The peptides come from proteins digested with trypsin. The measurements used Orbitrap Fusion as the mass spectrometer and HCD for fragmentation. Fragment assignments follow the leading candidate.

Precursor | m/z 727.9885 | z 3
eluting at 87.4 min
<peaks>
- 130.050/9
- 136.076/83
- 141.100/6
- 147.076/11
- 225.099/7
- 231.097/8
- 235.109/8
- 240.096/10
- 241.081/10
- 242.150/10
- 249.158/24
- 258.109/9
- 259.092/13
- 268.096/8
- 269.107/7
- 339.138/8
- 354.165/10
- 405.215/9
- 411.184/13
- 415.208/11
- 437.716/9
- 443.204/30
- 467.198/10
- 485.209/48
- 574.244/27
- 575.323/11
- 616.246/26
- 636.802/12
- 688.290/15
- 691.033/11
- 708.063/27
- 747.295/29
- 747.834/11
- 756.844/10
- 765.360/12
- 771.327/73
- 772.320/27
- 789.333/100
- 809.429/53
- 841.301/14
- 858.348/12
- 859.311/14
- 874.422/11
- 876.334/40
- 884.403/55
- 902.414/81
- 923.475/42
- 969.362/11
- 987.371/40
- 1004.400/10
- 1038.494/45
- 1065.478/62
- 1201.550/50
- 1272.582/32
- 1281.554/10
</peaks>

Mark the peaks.
mz,ion
147.076,y1 +Q
485.209,y4 +HSN
616.246,y5 +M
747.295,y6 +M
876.334,y7 +E
1004.400,y8 +Q
747.834,y12^2
443.204,b4
574.244,b5 +M
688.290,b6 +N
789.333,b7 +T
902.414,b8 +I
1065.478,b9 +Y
130.050,y1-17
467.198,y4-18
859.311,y7-17
987.371,y8-17
771.327,b7-18
772.320,b7-17
884.403,b8-18
415.208,a4
874.422,a8
225.099,internal HS
235.109,internal AY
240.096,internal QE-18
242.150,internal LQ
258.109,internal QE
269.107,internal HM
339.138,internal HSN
405.215,internal YLQ
136.076,Y immonium

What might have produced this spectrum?
1) AAYHMNTIYLQEMMHSNQ: 99%

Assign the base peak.
Identity of m/z 789.333: b7 - the first 7 residues (AAYHMNT), charge 1+.

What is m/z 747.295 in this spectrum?
m/z: 747.295 | Ion: y6 | Description: the last 6 residues (MMHSNQ), charge 1+